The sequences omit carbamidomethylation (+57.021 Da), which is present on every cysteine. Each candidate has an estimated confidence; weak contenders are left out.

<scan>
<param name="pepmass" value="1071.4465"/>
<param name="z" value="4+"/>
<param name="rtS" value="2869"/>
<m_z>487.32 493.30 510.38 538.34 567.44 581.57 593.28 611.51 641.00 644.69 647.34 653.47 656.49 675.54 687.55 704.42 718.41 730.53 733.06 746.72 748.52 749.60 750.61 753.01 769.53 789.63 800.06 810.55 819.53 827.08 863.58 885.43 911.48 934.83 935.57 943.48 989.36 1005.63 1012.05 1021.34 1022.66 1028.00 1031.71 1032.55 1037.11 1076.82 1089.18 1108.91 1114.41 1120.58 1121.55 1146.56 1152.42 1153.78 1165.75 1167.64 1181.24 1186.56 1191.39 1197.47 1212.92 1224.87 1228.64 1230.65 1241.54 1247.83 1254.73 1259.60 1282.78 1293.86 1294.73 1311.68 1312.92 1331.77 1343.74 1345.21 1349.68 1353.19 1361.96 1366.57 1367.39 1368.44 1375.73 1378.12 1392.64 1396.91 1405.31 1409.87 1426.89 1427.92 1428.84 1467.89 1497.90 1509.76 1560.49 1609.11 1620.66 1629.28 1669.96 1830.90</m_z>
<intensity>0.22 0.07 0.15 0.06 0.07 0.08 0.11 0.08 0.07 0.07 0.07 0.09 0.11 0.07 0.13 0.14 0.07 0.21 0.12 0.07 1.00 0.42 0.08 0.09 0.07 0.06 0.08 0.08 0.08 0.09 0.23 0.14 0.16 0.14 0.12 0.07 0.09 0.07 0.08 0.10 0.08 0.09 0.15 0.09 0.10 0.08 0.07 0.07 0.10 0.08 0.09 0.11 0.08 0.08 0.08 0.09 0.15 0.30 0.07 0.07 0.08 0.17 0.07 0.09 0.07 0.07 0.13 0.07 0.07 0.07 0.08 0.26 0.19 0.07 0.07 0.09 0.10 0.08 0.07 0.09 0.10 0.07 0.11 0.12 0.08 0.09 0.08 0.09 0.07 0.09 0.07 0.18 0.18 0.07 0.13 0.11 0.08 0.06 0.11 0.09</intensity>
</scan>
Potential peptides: unidentified

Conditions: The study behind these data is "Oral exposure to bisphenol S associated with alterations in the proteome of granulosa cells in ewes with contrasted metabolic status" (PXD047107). In terms of species, the sample is from Ovis aries. The sample: strain: Ile-de-France; material: granulosa cells from preovulatory follicles; fraction: gel band 2. The enzyme used for digestion was trypsin. Analysis was carried out on LTQ Orbitrap Velos. Expect fragment mass errors of up to 0.5 m/z.